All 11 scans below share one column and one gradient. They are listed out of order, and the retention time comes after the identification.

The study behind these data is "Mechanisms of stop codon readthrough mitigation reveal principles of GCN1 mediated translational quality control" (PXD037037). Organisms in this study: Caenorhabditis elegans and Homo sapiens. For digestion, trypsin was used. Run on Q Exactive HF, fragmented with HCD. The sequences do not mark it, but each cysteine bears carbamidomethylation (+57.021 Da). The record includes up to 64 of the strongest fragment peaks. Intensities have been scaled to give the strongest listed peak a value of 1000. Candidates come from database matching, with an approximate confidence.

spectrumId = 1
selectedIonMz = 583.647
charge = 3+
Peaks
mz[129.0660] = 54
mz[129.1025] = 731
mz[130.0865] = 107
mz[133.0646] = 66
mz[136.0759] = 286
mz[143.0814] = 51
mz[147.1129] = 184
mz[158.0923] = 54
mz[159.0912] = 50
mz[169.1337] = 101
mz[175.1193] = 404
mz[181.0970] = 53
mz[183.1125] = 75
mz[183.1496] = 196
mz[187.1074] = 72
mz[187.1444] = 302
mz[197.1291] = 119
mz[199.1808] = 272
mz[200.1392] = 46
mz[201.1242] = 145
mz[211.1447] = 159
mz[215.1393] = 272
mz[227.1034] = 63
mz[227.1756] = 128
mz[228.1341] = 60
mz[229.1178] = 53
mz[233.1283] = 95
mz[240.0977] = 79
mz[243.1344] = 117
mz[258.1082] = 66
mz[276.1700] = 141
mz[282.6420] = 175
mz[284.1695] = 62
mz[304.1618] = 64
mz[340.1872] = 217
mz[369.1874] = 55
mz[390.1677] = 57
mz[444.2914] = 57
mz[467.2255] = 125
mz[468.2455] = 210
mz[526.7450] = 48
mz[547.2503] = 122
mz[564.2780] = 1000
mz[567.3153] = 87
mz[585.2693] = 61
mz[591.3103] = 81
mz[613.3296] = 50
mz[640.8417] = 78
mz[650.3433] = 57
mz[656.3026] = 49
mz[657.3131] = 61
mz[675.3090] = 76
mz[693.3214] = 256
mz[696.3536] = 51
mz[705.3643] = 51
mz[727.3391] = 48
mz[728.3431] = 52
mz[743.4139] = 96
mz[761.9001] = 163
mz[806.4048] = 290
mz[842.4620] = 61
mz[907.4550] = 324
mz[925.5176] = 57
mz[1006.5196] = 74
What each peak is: 175.12 is y1 | 304.16 is y2 | 467.23 is y3 | 564.28 is y4 | 282.64 is y4^2+ | 693.32 is y5 | 806.40 is y6 | 907.46 is y7 | 1006.52 is y8 | 276.17 is b2 | 743.41 is b6 | 158.09 is y1-NH3 | 547.25 is y4-NH3 | 675.31 is y5-H2O | 925.52 is b8-H2O | 183.11 is internal VT-H2O | 183.15 is internal PL-CO | 187.14 is internal TL-CO | 197.13 is internal TL-H2O | 200.14 is internal QV-CO | 201.12 is internal VT | 211.14 is internal PL | 215.14 is internal TL | 227.10 is internal EP | 228.13 is internal QV | 240.10 is internal EQ-H2O | 243.13 is internal LE | 258.11 is internal EQ | 340.19 is internal PLE | 390.17 is internal EPY | 468.25 is internal PLEQ | 567.32 is internal PLEQV | 136.08 is imm. Y
Likeliest peptide: FKPLEQVTLEPYER
Probability correct: 99%
Could also be: none found
RT: 110.1 min

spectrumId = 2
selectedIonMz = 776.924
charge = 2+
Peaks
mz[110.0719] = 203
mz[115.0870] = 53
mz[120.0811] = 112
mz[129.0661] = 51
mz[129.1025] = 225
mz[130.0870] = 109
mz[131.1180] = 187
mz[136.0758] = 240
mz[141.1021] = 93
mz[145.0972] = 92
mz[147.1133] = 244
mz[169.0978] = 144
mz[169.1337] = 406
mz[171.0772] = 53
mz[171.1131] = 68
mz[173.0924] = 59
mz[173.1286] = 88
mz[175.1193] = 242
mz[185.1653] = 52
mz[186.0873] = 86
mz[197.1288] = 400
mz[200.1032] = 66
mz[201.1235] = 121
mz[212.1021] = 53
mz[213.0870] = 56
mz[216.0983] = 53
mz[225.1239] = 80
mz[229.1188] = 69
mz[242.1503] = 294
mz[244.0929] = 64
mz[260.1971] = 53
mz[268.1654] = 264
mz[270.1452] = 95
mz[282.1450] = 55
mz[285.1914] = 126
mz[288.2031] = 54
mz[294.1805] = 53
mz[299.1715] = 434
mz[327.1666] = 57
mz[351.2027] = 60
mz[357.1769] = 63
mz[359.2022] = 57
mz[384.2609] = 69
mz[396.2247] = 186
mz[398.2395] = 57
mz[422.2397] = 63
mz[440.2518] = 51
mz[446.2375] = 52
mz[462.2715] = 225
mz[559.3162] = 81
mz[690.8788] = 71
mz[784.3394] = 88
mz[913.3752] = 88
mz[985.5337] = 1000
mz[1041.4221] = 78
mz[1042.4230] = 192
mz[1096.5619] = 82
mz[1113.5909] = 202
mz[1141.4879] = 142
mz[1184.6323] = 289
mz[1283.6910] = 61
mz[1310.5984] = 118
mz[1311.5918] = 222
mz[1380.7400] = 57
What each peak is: 175.12 is y1 | 359.20 is y3 | 446.24 is y4 | 559.32 is y5 | 985.53 is y9 | 1113.59 is y10 | 1184.63 is y11 | 1283.69 is y12 | 1380.74 is y13 | 690.88 is y13^2+ | 173.09 is b2 | 270.15 is b3 | 440.25 is b5 | 1096.56 is y10-NH3 | 351.20 is b4-H2O | 422.24 is b5-H2O | 145.10 is a2 | 242.15 is a3 | 268.17 is internal APV | 299.17 is internal VAQ | 327.17 is internal QPT | 396.22 is internal PVAQ
Likeliest peptide: TAPVAQPTVELSPSR
Probability correct: 99%
Could also be: none found
RT: 84.4 min

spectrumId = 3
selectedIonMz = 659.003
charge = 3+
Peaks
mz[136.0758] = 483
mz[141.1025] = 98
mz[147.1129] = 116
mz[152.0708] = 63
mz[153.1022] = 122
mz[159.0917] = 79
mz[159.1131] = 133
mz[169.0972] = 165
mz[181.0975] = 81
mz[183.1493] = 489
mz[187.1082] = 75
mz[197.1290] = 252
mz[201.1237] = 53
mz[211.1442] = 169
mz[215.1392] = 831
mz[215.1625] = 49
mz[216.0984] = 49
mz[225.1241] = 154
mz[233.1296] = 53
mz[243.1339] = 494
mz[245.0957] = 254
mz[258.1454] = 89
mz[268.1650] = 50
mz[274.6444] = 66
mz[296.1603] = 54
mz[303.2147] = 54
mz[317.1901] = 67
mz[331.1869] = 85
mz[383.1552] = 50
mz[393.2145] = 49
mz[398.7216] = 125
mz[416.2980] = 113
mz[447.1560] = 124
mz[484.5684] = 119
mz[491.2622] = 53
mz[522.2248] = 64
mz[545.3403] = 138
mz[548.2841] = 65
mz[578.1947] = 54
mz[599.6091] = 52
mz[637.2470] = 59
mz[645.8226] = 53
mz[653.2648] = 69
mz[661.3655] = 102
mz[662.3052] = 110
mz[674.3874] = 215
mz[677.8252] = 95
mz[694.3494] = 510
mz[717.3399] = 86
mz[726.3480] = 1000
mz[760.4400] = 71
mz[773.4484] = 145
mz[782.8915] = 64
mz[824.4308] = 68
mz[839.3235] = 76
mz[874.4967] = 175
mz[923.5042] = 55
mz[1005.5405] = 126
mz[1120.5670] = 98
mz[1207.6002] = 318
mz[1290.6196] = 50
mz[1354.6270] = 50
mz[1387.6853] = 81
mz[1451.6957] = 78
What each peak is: 147.11 is y1 | 303.21 is y2 | 416.30 is y3 | 545.34 is y4 | 674.39 is y5 | 773.45 is y6 | 874.50 is y7 | 1005.54 is y8 | 1120.57 is y9 | 1207.60 is y10 | 1354.63 is y11 | 677.83 is y11^2+ | 1451.70 is y12 | 726.35 is y12^2+ | 782.89 is y13^2+ | 243.13 is b2 | 645.82 is y11-CH4SO^2+ | 1387.69 is y12-CH4SO | 694.35 is y12-CH4SO^2+ | 717.34 is y12-H2O^2+ | 225.12 is b2-H2O | 296.16 is b3-H2O | 393.21 is b4-H2O | 215.14 is a2 | 141.10 is internal AP-CO | 169.10 is internal AP | 183.15 is internal PL-CO | 201.12 is internal TV | 211.14 is internal PL | 245.10 is internal PM[Oxidation] | 447.16 is internal PM[Oxidation]SD | 578.19 is internal PM[Oxidation]SDM
Likeliest peptide: ELAPLPM[Oxidation]SDMTVEELRK
Probability correct: 99%
Could also be: none found
RT: 112.7 min

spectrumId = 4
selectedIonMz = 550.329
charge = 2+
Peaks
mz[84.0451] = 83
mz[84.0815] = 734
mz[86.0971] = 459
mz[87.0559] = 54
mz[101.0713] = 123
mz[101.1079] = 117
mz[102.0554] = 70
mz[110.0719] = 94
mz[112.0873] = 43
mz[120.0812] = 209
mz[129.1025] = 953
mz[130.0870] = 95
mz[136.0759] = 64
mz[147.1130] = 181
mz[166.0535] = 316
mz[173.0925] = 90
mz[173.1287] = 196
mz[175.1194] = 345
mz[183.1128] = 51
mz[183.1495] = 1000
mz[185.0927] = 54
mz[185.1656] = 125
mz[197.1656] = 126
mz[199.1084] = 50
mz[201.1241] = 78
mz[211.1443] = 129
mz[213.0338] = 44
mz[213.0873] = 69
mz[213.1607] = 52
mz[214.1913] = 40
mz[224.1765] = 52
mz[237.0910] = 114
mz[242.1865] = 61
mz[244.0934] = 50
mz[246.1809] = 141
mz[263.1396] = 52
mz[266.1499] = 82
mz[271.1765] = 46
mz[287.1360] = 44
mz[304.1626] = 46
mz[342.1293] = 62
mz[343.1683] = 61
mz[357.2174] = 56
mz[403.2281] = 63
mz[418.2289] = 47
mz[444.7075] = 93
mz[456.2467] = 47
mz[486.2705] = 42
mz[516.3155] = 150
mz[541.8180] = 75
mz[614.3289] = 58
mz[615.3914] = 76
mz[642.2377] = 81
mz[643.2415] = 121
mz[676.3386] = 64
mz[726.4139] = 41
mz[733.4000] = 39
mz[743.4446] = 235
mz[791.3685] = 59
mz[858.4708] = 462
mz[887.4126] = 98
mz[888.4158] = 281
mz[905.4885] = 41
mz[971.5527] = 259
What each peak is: 175.12 is y1 | 304.16 is y2 | 403.23 is y3 | 516.32 is y4 | 615.39 is y5 | 743.44 is y6 | 858.47 is y7 | 971.55 is y8 | 242.19 is b2 | 357.22 is b3 | 287.14 is y2-NH3 | 726.41 is y6-NH3 | 224.18 is b2-H2O | 101.11 is a1 | 214.19 is a2 | 541.82 is precursor-NH3^2+ | 456.25 is internal LDQV | 84.05 is imm. E-H2O | 84.08 is imm. K-NH3 | 86.10 is imm. L/I | 101.07 is imm. Q | 102.06 is imm. E | 112.09 is imm. R-NH3
Likeliest peptide: KLDQVIVER
Probability correct: 99%
Could also be: none found
RT: 50.0 min

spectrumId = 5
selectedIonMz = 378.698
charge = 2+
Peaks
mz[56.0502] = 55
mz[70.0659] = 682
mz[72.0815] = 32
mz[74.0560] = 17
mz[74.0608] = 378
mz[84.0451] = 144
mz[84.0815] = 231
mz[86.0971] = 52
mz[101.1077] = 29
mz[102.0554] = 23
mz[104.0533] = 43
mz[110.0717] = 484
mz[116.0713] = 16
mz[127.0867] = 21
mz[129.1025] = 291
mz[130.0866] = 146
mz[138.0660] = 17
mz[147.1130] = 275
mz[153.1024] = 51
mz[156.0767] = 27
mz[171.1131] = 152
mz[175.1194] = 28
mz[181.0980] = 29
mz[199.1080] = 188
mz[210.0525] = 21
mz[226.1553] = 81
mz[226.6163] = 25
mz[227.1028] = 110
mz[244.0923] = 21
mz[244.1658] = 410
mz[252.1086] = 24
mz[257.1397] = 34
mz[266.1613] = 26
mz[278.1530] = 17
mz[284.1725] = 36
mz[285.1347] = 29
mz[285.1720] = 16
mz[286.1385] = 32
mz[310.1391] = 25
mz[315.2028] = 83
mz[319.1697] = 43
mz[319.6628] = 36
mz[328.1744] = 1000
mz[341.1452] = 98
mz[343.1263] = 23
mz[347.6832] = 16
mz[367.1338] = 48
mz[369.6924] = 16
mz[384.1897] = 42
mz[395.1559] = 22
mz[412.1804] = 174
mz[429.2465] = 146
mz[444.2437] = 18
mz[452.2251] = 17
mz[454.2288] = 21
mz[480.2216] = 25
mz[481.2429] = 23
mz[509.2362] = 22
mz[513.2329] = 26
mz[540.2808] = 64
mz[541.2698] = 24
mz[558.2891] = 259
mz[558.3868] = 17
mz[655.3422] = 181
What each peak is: 147.11 is y1 | 244.17 is y2 | 315.20 is y3 | 429.25 is y4 | 558.29 is y5 | 655.34 is y6 | 328.17 is y6^2+ | 199.11 is b2 | 513.23 is b5 | 129.10 is y1-H2O | 130.09 is y1-NH3 | 226.16 is y2-H2O | 540.28 is y5-H2O | 319.17 is y6-H2O^2+ | 319.66 is y6-NH3^2+ | 181.10 is b2-H2O | 310.14 is b3-H2O | 74.06 is a1 | 171.11 is a2 | 369.69 is precursor-H2O^2+ | 227.10 is internal PE | 244.09 is internal EN | 341.15 is internal PEN | 412.18 is internal PENA | 509.24 is internal PENAP | 70.07 is imm. P | 84.05 is imm. E-H2O | 84.08 is imm. K-NH3 | 101.11 is imm. K | 102.06 is imm. E
Likeliest peptide: TPENAPK
Probability correct: 99%
Could also be: none found
RT: 9.8 min

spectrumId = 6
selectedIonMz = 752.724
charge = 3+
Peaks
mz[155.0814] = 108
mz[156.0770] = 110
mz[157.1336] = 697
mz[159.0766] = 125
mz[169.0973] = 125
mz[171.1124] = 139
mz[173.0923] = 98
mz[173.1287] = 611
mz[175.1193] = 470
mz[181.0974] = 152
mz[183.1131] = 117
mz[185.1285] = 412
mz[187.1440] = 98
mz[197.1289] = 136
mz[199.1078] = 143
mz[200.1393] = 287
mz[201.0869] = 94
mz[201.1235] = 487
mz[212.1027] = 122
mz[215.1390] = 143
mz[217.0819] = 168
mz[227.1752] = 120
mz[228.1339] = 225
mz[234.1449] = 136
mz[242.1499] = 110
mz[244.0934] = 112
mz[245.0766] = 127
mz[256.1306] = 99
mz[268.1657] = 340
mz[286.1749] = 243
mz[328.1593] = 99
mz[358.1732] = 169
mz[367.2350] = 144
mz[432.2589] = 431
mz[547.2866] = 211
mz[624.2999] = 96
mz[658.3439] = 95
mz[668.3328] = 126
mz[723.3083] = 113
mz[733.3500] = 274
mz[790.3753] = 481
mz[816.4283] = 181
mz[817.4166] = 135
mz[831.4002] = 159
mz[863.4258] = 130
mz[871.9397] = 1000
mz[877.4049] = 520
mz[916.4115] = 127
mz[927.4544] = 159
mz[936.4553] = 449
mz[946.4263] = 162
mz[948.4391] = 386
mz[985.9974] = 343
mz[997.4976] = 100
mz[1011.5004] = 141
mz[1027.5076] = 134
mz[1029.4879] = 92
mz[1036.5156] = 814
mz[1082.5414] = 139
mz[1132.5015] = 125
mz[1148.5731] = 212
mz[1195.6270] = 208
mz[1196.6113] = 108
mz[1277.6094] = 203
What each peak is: 175.12 is y1 | 432.26 is y4 | 547.29 is y5 | 733.35 is y7 | 790.38 is y8 | 877.40 is y9 | 948.44 is y10 | 871.94 is y17^2+ | 936.46 is y18^2+ | 986.00 is y19^2+ | 1036.52 is y20^2+ | 185.13 is b2 | 286.17 is b3 | 1082.54 is b10 | 1195.63 is b11 | 358.17 is y7-H2O^2+ | 863.43 is y17-NH3^2+ | 927.45 is y18-H2O^2+ | 1027.51 is y20-H2O^2+ | 268.17 is b3-H2O | 367.24 is b4-H2O | 157.13 is a2 | 159.08 is internal AS | 173.13 is internal TV-CO | 183.11 is internal TV-H2O | 187.14 is internal IT-CO | 197.13 is internal IT-H2O | 201.12 is internal TV | 215.14 is internal IT | 217.08 is internal ED-CO | 227.18 is internal LL | 244.09 is internal GGE | 245.08 is internal ED
Likeliest peptide: AITVEPERGELLASGGEDGTVR
Probability correct: 99%
Could also be: none found
RT: 95.3 min

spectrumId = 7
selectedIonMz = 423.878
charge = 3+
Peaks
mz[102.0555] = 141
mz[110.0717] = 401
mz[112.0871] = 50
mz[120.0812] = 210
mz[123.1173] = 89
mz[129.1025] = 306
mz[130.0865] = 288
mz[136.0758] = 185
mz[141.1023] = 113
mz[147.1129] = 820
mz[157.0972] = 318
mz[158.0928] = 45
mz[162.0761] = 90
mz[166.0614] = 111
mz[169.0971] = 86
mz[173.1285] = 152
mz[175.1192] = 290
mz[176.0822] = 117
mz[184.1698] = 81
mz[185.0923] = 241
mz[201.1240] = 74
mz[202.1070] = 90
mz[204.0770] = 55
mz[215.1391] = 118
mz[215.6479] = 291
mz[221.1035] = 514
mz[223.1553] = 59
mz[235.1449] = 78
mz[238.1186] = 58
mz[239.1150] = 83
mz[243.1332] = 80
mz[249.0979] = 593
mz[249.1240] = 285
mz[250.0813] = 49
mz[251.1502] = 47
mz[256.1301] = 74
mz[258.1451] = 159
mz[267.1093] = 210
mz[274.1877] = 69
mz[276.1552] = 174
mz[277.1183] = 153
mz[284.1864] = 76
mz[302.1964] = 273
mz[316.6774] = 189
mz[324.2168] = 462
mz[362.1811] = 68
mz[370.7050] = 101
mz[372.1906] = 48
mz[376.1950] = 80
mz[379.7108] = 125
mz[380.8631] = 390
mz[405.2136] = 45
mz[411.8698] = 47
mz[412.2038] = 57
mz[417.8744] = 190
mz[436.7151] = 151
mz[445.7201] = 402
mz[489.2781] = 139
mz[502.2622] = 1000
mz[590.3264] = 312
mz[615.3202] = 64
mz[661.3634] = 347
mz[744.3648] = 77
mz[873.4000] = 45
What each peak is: 175.12 is y1 | 274.19 is y2 | 215.65 is y3^2+ | 316.68 is y5^2+ | 445.72 is y7^2+ | 502.26 is y8^2+ | 380.86 is y9^3+ | 267.11 is b2 | 158.09 is y1-NH3 | 615.32 is y5-NH3 | 744.36 is y6-NH3 | 372.19 is y6-H2O^2+ | 873.40 is y7-NH3 | 436.72 is y7-H2O^2+ | 249.10 is b2-H2O | 362.18 is b3-H2O | 102.06 is a1 | 239.12 is a2 | 417.87 is precursor-H2O^3+ | 110.07 is imm. H | 112.09 is imm. R-NH3
Likeliest peptide: EHLEESDRVR
Probability correct: 99%
Could also be: none found
RT: 17.5 min

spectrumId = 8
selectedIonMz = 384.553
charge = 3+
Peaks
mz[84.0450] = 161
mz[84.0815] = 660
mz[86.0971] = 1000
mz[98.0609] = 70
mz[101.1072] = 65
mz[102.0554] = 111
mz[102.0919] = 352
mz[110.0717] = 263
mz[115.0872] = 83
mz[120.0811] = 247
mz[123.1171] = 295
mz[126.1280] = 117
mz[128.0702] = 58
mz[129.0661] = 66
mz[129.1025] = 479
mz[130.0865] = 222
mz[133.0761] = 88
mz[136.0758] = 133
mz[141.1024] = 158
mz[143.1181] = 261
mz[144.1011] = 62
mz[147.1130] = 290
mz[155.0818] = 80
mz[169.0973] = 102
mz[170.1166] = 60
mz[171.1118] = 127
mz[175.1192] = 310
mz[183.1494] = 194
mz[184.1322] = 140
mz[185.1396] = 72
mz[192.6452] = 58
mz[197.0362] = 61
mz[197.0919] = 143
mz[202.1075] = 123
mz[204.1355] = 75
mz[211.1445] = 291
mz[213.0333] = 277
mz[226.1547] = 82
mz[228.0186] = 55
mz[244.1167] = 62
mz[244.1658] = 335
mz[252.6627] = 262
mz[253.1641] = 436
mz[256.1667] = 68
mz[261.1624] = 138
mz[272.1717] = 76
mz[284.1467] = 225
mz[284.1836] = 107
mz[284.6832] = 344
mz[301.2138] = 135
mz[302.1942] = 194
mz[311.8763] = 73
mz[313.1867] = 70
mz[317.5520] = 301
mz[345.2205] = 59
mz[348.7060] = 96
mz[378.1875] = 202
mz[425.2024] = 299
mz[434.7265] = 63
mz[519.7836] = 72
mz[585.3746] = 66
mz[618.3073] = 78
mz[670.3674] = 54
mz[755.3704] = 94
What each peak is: 147.11 is y1 | 244.17 is y2 | 618.31 is y6 | 755.37 is y7 | 378.19 is y7^2+ | 434.73 is y8^2+ | 519.78 is y10^2+ | 171.11 is b2 | 129.10 is y1-H2O | 130.09 is y1-NH3 | 226.15 is y2-H2O | 143.12 is a2 | 84.05 is imm. E-H2O | 84.08 is imm. K-NH3 | 86.10 is imm. L/I | 101.11 is imm. K | 102.06 is imm. E | 110.07 is imm. H
Likeliest peptide: LGLLHESTGPK
Probability correct: 99%
Could also be: none found
RT: 52.6 min

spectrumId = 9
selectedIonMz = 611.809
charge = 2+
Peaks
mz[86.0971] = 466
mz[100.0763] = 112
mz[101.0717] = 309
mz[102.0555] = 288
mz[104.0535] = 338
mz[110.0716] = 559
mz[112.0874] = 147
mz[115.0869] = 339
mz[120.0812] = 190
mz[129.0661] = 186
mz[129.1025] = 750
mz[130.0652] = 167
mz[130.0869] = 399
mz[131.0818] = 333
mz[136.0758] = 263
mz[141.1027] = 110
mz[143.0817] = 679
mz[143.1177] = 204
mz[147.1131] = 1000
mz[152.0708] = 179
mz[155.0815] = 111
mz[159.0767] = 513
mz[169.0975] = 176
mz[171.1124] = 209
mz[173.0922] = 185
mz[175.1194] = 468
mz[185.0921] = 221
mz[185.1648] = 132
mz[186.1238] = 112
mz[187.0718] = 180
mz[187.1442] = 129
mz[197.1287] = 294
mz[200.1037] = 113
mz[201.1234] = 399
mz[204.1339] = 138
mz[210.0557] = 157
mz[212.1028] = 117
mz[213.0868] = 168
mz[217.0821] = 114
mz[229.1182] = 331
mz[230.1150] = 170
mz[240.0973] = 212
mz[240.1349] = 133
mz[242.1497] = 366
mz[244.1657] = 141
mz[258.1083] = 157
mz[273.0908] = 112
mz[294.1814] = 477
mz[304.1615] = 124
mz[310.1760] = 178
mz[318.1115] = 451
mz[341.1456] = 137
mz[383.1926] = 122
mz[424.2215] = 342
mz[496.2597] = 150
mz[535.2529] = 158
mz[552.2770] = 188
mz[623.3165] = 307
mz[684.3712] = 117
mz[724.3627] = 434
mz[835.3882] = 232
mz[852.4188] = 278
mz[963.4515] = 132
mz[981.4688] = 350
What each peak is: 147.11 is y1 | 310.18 is y2 | 424.22 is y3 | 552.28 is y4 | 623.32 is y5 | 724.36 is y6 | 852.42 is y7 | 981.47 is y8 | 143.08 is b2 | 242.15 is b3 | 129.10 is y1-H2O | 130.09 is y1-NH3 | 535.25 is y4-NH3 | 835.39 is y7-NH3 | 963.45 is y8-H2O | 115.09 is a2 | 101.07 is imm. Q | 102.06 is imm. E | 136.08 is imm. Y
Likeliest peptide: AAVEQTAQNYK
Probability correct: 99%
Could also be: none found
RT: 30.9 min

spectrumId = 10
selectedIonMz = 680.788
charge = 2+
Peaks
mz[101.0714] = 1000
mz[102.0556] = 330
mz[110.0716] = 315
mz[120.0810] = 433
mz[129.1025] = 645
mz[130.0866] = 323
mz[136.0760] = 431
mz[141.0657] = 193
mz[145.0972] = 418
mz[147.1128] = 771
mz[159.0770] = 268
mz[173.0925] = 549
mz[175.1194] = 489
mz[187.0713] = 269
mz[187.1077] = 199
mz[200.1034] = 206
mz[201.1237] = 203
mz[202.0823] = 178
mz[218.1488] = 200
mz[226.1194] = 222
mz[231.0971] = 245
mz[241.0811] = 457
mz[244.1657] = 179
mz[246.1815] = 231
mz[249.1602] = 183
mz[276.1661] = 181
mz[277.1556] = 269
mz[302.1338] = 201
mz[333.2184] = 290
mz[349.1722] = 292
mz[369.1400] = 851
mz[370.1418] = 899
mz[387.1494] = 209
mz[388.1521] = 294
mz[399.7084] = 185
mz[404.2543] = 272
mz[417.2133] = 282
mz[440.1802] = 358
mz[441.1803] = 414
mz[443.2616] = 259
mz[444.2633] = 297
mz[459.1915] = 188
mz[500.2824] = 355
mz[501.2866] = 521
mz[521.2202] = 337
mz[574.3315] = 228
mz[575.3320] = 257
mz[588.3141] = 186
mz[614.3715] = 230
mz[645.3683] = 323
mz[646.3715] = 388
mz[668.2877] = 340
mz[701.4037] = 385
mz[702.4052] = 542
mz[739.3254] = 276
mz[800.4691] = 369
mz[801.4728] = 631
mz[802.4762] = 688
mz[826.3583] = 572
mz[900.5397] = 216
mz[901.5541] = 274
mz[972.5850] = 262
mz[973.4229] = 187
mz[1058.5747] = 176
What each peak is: 147.11 is y1 | 349.17 is y3 | 521.22 is y5 | 668.29 is y6 | 739.33 is y7 | 826.36 is y8 | 973.42 is y9 | 187.07 is b2 | 129.10 is y1-H2O | 130.09 is y1-NH3 | 159.08 is a2 | 120.08 is imm. F
Likeliest peptide: ADNSFSAFGDSDK
Probability correct: 99%
Could also be: none found
RT: 68.9 min

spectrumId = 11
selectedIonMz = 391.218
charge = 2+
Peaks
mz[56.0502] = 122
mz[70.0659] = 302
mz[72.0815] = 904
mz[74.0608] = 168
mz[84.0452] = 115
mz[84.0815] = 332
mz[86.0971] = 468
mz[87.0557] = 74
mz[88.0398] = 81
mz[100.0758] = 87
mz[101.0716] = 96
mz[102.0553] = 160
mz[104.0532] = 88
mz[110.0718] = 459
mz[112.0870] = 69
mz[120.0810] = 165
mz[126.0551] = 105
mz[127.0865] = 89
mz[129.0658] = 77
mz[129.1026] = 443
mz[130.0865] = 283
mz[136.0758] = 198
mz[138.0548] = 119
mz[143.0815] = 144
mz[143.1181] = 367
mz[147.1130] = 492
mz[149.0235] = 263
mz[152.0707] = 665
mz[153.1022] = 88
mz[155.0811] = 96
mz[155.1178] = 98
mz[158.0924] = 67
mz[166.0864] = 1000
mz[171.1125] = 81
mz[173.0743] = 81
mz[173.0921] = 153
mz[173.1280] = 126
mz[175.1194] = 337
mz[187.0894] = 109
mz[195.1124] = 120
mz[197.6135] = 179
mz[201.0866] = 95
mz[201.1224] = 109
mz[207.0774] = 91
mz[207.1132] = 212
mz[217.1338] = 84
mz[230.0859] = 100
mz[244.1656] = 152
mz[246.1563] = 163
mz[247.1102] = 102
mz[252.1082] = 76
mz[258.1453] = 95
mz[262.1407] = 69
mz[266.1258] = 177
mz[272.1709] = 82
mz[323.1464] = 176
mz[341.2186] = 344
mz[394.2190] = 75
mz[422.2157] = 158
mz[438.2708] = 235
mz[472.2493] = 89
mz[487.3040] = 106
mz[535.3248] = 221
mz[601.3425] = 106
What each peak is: 147.11 is y1 | 244.17 is y2 | 341.22 is y3 | 438.27 is y4 | 535.32 is y5 | 247.11 is b2 | 129.10 is y1-H2O | 130.09 is y1-NH3 | 70.07 is imm. P | 72.08 is imm. V | 84.08 is imm. K-NH3 | 104.05 is imm. M
Likeliest peptide: VM[Oxidation]PPPPK
Probability correct: 99%
Could also be: none found
RT: 19.0 min